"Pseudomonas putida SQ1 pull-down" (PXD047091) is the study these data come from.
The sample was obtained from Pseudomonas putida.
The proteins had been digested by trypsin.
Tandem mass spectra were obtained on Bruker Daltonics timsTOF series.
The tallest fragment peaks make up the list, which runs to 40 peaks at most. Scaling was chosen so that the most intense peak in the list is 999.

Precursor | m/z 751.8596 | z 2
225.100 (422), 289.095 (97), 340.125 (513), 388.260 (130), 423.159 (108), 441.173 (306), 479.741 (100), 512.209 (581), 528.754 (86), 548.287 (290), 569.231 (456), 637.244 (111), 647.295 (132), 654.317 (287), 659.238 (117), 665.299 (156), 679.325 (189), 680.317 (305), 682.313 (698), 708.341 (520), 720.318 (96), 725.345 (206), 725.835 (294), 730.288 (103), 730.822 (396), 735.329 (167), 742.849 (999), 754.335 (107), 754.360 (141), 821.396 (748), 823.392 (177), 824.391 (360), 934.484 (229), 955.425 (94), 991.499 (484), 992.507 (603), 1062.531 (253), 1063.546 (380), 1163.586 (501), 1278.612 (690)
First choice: SHDTAGLAAMC(+57.02)QLK
Certainty: very strong
Lower-ranked matches: n/a
Modifications: carbamidomethylation on C11; Theoretical neutral mass: 1501.7017 Da; Precursor mass error: +1.9 ppm; Matched intensity: 77%; Backbone bonds with an ion: 10 of 13; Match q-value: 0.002; Cleavage: one end was not made by the enzyme; Order taken from the database: Q12-K14
Peaks accounted for:
742.849	prec-H2O++
821.396	y7
682.313	b7
1278.612	y12
992.507	y9 isotope
512.209	b5
708.341	y13++
340.125	b3
1163.586	y11
991.499	y9
569.231	b6
225.100	b2
824.391	b9
441.173	b4
548.287	y4
654.317	a7
1062.531	y10
934.484	y8
679.325	y5
735.329	b8-H2O
388.260	y3
423.159	b4-H2O
289.095	C(+57.02)Q internal
955.425	b10